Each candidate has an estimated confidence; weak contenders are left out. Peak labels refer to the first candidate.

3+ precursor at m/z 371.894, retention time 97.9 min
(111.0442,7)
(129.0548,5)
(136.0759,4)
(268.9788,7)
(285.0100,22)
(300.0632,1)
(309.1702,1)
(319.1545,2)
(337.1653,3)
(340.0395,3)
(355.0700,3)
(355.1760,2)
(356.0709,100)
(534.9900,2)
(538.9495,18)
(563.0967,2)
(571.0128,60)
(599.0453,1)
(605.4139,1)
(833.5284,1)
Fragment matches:
b5	605.4139
b7 +LD	833.5284
imm(Y)	136.0759
Peptide call: KLHLILDYV - 0.90
Mods: none; Monoisotopic mass: 1112.6594 Da; Intensity explained: 3%; Bonds covered: 2 of 8; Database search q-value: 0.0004; Protein: Ribosomal protein S6 kinase alpha-4 (RPS6KA4, O75676); Protein's organism: Homo sapiens; Precursor neutral mass: 1112.660 Da

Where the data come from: Sample organism: Homo sapiens. Sample details: material: primary tumor tissue (colon); clinical group: colorectal signet ring cell carcinoma; extract: HLA class I peptides (W6/32 immunoprecipitation). Enzyme field: none; sample not digested. Acquisition was done on Orbitrap Ascend.